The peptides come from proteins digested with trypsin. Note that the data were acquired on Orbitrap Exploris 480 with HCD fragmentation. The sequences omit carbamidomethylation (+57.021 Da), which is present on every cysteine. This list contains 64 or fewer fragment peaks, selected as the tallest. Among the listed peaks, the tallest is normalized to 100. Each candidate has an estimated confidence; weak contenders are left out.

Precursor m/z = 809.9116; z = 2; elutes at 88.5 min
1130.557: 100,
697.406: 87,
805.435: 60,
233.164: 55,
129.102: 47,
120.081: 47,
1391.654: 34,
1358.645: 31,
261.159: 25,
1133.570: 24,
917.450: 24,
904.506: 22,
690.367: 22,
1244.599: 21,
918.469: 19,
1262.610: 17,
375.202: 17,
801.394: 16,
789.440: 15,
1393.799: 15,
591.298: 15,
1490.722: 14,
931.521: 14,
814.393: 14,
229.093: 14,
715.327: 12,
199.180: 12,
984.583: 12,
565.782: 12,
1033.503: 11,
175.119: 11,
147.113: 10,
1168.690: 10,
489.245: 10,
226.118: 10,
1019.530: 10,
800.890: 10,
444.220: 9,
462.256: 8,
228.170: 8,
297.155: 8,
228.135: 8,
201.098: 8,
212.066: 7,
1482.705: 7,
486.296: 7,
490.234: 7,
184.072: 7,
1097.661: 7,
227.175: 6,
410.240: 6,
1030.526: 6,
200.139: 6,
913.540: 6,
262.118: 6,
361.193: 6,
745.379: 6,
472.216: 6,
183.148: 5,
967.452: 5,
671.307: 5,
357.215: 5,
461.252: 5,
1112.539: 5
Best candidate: KVEENDVPSFLWR
Match confidence: confident, 99%
Lower-ranked matches: none
Formula: C74H111N19O22; Theoretical neutral mass: 1617.8151 Da; Bond coverage: 8 of 12; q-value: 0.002; Precursor neutral mass: 1617.809 Da; Order taken from the database: P8-W12
Peak identities:
805.435	y6
120.081	immonium F
1391.654	y11
1133.570	y9
904.506	y7
690.367	y5-18
1244.599	y10-18
1262.610	y10
801.394	p-17^2
1490.722	y12
814.393	b7
715.327	b6
175.119	y1
1019.530	y8
228.170	b2
357.215	b3
Probably co-isolated: FINNPDEVVEDTVK (2+, m/z 809.90): y1 147.113, b2 261.159, b3 375.202, y4 462.256, b4 489.245, y5 591.298, y9 1033.503, y10 1130.557, y12 1358.645